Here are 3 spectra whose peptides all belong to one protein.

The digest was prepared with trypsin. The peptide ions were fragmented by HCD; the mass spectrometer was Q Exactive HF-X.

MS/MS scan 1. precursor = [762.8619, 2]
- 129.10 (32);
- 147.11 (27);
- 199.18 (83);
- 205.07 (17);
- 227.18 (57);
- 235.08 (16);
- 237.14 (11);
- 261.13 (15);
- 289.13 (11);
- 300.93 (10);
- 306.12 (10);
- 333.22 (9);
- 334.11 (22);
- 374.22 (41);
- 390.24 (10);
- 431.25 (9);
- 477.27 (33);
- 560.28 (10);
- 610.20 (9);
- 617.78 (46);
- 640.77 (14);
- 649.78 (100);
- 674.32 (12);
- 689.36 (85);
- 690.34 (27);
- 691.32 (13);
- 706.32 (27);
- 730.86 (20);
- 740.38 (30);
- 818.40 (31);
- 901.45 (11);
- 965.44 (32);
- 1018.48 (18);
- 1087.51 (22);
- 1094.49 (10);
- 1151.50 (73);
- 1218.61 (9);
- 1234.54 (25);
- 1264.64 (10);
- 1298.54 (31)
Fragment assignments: y1 +K (147.11); y3 +SV (333.22); y4 +G (390.24); y5 +S (477.27); y7 +PD (689.36); y8 +E (818.40); y9 +M[Oxidation] (965.44); y10 +E (1094.49); y11 +G (1151.50); y12 +M[Oxidation] (1298.54); y12++ (649.78); y13++ +I (706.32); b2 +II (227.18); b3 +M[Oxidation] (374.22); b5 +GE (560.28); y1-H2O (129.10); y11-CH4SO (1087.51); y12-CH4SO (1234.54); y12-CH4SO++ (617.78); y12-H2O++ (640.77); y13-CH4SO++ (674.32); a2 (199.18); precursor-CH4SO++ (730.86); internal M[Oxidation]G (205.07); internal IM[Oxidation] (261.13); internal M[Oxidation]GE (334.11)
Top candidate: IIM[Oxidation]GEM[Oxidation]EPDSGSVK
Confidence: confident

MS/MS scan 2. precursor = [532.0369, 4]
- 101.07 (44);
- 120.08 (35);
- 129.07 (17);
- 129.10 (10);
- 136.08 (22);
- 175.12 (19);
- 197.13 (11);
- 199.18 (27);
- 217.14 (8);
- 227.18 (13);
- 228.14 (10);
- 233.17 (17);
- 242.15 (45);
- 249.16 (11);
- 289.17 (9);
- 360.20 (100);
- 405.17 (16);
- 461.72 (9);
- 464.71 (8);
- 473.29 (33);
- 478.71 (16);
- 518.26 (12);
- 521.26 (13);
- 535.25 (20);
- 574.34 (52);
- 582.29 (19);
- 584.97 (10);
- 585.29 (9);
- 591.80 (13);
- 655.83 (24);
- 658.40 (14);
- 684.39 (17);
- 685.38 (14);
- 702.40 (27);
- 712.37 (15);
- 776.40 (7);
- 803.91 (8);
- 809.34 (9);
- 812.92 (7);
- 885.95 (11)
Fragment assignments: y1 +R (175.12); y2 +N (289.17); y3 +A (360.20); y4 +I (473.29); y5 +T (574.34); y6 +Q (702.40); y15++ (885.95); b2 +GA (129.07); b3 +L (242.15); b10++ (518.26); b11++ +Q (582.29); b12++ +F (655.83); b13++ +I (712.37); b14++ +Q (776.40); y6-H2O (684.39); y6-NH3 (685.38); a2 (101.07); internal LL-CO (199.18); internal LL (227.18); imm F (120.08)
Top candidate: GALLFGSHDHQFIQTIANR
Confidence: confident

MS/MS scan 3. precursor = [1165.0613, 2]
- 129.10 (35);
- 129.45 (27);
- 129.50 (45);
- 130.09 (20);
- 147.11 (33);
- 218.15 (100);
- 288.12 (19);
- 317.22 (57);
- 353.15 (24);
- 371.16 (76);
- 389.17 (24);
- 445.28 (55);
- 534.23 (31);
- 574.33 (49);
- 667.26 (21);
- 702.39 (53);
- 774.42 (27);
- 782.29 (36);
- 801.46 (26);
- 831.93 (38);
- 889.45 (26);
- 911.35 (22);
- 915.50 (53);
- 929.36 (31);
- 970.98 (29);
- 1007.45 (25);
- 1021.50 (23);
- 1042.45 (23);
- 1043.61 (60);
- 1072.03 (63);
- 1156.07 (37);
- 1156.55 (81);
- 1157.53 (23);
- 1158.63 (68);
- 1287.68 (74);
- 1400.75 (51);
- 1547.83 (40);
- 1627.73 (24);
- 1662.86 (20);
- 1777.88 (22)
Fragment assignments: y1 +K (147.11); y2 +A (218.15); y3 +V (317.22); y4 +Q (445.28); y5 +E (574.33); y6 +Q (702.39); y7 +V (801.46); y8 +N (915.50); y10 +DK (1158.63); y11 +E (1287.68); y12 +L (1400.75); y13 +F (1547.83); y13++ (774.42); y14 +D (1662.86); y14++ (831.93); y15 +D (1777.88); y15++ (889.45); y16++ +Y (970.98); y17++ +T (1021.50); y18++ +T (1072.03); b3 +ADT (288.12); b4 +T (389.17); b6 +YD (667.26); b7 +D (782.29); b8 +F (929.36); b9 +L (1042.45); b14 (1627.73); y1-H2O (129.10); y1-NH3 (130.09); b4-H2O (371.16); b5-H2O (534.23); b8-H2O (911.35); precursor-NH3++ (1156.55)
Top candidate: ADTTYDDFLEDKNVQEQVAK
Confidence: confident

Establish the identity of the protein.
ATP-binding cassette domain-containing protein (RAK27_02555, A0AAW9JV58, Carnobacterium maltaromaticum).

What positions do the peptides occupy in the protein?
IIMGEMEPDSGSVK (364-377), GALLFGSHDHQFIQTIANR (488-506), ADTTYDDFLEDKNVQEQVAK (519-538).

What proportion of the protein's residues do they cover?
10% of the sequence (53 out of 542 residues).